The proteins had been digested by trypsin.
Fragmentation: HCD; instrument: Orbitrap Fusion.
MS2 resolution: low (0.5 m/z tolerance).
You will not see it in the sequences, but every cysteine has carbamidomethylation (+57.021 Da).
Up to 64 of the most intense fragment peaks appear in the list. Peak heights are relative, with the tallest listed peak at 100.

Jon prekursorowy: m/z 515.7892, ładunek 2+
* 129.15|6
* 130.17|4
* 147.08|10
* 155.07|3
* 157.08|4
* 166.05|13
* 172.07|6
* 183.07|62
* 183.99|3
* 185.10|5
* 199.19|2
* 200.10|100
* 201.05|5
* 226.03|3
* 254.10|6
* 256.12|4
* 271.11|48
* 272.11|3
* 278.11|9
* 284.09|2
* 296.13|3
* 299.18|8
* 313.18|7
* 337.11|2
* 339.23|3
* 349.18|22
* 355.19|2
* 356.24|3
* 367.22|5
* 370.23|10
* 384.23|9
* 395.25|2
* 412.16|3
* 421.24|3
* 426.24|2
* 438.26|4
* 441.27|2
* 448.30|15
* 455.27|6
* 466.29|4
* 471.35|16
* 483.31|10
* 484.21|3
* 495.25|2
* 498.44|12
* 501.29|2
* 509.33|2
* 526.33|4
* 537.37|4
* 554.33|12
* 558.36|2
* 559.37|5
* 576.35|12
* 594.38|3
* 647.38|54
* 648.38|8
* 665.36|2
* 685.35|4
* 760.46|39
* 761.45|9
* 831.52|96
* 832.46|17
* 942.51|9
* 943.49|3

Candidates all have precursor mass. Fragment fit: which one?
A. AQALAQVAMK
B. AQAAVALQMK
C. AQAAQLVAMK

A

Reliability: almost certain, 99%
Ion assignments: 129.15 = y1-H2O; 147.08 = y1; 172.07 = a2; 183.07 = b2-NH3; 200.10 = b2; 254.10 = b3-NH3; 271.11 = b3; 278.11 = y2; 349.18 = y3; 356.24 = a4; 367.22 = b4-NH3; 384.23 = b4; 438.26 = b5-NH3; 448.30 = y4; 455.27 = b5; 558.36 = y5-H2O; 559.37 = y5-NH3; 576.35 = y5; 647.38 = y6; 648.38 = y6 M+1; 665.36 = b7-NH3; 760.46 = y7; 761.45 = y7 M+1; 831.52 = y8; 832.46 = y8 M+1; 942.51 = y9-NH3; 943.49 = y9-NH3 M+1